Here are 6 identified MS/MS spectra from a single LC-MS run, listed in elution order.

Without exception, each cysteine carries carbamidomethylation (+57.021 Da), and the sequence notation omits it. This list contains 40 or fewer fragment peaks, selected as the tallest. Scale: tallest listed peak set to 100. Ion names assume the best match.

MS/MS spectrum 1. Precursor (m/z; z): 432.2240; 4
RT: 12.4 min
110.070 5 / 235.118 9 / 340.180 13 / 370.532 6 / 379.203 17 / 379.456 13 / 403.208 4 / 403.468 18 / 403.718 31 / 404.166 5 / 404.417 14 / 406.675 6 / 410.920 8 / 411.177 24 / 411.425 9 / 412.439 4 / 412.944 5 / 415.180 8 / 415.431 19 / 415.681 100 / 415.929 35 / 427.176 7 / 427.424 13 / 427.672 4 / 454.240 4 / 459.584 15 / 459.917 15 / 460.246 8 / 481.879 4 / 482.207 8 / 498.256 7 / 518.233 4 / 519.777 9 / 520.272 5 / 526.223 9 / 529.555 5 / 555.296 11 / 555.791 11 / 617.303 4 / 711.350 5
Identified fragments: 110.070 [imm H], 370.532 [y10+++], 379.203 [y14++++], 379.456 [y14++++ isotope], 403.468 [y15++++], 403.718 [y15++++ isotope], 459.584 [y13+++], 459.917 [y13+++ isotope], 518.233 [b5], 519.777 [y9++], 555.296 [y10++], 617.303 [b6], 711.350 [y6]
Putative IDs:
1. DPHPAVAAQKPHSNTR, strong
Mass error: -2.2 ppm
Bond coverage: 7 of 15
Neutral mass: 1724.867 Da

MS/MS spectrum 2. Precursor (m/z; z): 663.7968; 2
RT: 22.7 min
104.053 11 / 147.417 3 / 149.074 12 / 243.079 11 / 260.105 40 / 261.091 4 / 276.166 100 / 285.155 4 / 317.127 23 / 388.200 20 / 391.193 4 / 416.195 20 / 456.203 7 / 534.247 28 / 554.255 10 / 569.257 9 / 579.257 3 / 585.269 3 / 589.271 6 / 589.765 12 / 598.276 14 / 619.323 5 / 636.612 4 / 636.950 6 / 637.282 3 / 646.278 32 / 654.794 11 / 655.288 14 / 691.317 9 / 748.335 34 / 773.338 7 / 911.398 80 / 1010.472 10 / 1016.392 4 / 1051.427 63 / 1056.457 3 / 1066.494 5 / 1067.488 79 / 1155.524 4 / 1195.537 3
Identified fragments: 104.053 [imm M], 243.079 [b2-NH3], 260.105 [b2], 276.166 [y2], 285.155 [int(QGV)], 317.127 [b3], 388.200 [a4], 391.193 [y3], 416.195 [b4], 456.203 [y7++], 534.247 [y9++], 554.255 [y4], 579.257 [b5], 589.271 [y10-H2O++], 589.765 [y10-NH3++], 598.276 [y10++], 654.794 [prec-H2O++], 655.288 [prec-NH3++], 691.317 [y5], 748.335 [y6], 773.338 [b7], 911.398 [y7], 1010.472 [y8], 1051.427 [b9], 1067.488 [y9], 1195.537 [y10]
Putative IDs:
1. MQGVYGHYDTR, very strong
Mass error: -2.4 ppm
Bond coverage: 9 of 10
Neutral mass: 1325.579 Da

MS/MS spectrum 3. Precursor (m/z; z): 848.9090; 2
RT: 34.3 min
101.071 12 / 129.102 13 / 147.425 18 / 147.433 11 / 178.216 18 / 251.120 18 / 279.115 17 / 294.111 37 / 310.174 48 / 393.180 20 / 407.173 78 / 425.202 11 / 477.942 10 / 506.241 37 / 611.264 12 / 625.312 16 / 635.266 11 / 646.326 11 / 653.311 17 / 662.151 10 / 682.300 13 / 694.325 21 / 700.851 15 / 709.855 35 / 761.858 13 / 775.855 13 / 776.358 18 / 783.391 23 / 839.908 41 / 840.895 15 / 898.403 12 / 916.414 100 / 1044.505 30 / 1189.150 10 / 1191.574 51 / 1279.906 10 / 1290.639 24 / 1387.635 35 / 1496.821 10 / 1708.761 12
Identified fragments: 101.071 [imm Q], 129.102 [y1-H2O], 251.120 [a2], 279.115 [b2], 310.174 [y2], 407.173 [b3], 425.202 [y3], 506.241 [b4], 611.264 [y5], 625.312 [a5], 653.311 [b5], 682.300 [y6], 694.325 [b12++], 700.851 [y12-H2O++], 709.855 [y12++], 775.855 [b13++], 776.358 [b13++ isotope], 783.391 [y13++], 839.908 [prec-H2O++], 898.403 [y8-H2O], 916.414 [y8], 1044.505 [y9], 1191.574 [y10], 1290.639 [y11], 1387.635 [b12]
Putative IDs:
1. MFQVFKPHAGEDYK, very strong
Mass error: -2.6 ppm
Bond coverage: 11 of 13
Neutral mass: 1695.803 Da

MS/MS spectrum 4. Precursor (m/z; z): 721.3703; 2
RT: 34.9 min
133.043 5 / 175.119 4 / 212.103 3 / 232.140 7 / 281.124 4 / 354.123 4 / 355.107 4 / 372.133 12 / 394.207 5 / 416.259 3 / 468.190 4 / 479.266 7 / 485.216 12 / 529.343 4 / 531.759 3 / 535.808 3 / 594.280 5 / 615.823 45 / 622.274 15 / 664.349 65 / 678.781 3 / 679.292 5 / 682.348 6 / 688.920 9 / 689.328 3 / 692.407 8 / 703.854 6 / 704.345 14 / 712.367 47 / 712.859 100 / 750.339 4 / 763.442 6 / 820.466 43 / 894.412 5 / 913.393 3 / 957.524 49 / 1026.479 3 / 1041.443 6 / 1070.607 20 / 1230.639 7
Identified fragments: 133.043 [imm C(cam)], 175.119 [y1], 212.103 [b2], 354.123 [b3-H2O], 355.107 [b3-NH3], 372.133 [b3], 416.259 [y3], 468.190 [b4-NH3], 479.266 [y8++], 485.216 [b4], 529.343 [y4], 535.808 [y9++], 594.280 [a5], 615.823 [y10++], 622.274 [b5], 664.349 [y11++], 679.292 [b6], 692.407 [y5], 712.367 [prec-H2O++], 712.859 [prec-NH3++], 750.339 [b7], 763.442 [y6], 820.466 [y7], 913.393 [b8], 957.524 [y8], 1026.479 [b9], 1070.607 [y9], 1230.639 [y10]
Putative IDs:
1. NPCLHGAYLQLR, very strong
Mass error: -2.5 ppm
Bond coverage: 10 of 11
Neutral mass: 1440.726 Da

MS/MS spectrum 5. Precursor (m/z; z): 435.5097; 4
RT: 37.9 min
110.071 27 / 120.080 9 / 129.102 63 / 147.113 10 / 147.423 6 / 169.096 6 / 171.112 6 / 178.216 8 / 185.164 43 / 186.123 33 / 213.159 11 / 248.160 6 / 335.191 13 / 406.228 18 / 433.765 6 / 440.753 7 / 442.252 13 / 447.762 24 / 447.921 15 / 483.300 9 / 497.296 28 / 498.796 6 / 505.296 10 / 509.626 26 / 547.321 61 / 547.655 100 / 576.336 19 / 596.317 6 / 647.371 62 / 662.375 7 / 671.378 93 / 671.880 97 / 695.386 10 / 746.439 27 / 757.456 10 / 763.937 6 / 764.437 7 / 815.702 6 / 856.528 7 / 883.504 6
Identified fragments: 110.071 [imm H], 120.080 [imm F], 129.102 [y1-H2O], 147.113 [y1], 171.112 [int(LG)], 185.164 [a2], 186.123 [int(GK)], 213.159 [b2], 248.160 [y2], 335.191 [y3], 406.228 [y4], 442.252 [y9++], 447.921 [y13+++], 497.296 [b9++], 498.796 [y10++], 505.296 [y5], 509.626 [y15+++], 547.321 [y16+++], 547.655 [y16+++ isotope], 576.336 [y6], 596.317 [int(PFTLH)], 647.371 [y7], 662.375 [y13-H2O++], 671.378 [y13++], 671.880 [y13++ isotope], 695.386 [int(PFTLHV)], 746.439 [y8], 763.937 [y15++], 764.437 [y15++ isotope], 856.528 [b8], 883.504 [y9]
Putative IDs:
1. VLGKPFTLHVAAVASTK, very strong
Mass error: -2.6 ppm
Bond coverage: 13 of 16
Neutral mass: 1738.010 Da

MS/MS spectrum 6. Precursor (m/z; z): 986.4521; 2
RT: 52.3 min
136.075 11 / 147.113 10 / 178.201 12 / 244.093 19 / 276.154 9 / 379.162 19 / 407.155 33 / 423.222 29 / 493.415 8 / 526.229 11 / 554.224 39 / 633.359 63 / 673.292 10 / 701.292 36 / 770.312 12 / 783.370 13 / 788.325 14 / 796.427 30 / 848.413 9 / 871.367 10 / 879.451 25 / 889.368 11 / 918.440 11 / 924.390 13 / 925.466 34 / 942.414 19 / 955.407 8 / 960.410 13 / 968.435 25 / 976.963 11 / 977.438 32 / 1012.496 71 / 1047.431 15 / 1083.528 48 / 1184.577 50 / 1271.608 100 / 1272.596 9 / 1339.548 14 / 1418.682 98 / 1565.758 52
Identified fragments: 136.075 [imm Y], 147.113 [y1], 244.093 [b3], 276.154 [y2], 379.162 [a4], 407.155 [b4], 423.222 [y3], 526.229 [a5], 554.224 [b5], 633.359 [y5], 673.292 [a6], 701.292 [b6], 770.312 [b7-H2O], 783.370 [y13++], 788.325 [b7], 796.427 [y6], 871.367 [b8-H2O], 889.368 [b8], 925.466 [y7], 960.410 [b9], 977.438 [prec-H2O++], 1012.496 [y8], 1047.431 [b10], 1083.528 [y9], 1184.577 [y10], 1271.608 [y11], 1339.548 [b12], 1418.682 [y12], 1565.758 [y13]
Putative IDs:
1. DAGYFFSTASEYPIFEK, very strong
Mass error: -2.1 ppm
Bond coverage: 13 of 16
Neutral mass: 1970.890 Da

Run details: Sample details: run type: standard. Fragmented by HCD. Sample: chemically synthesised peptides.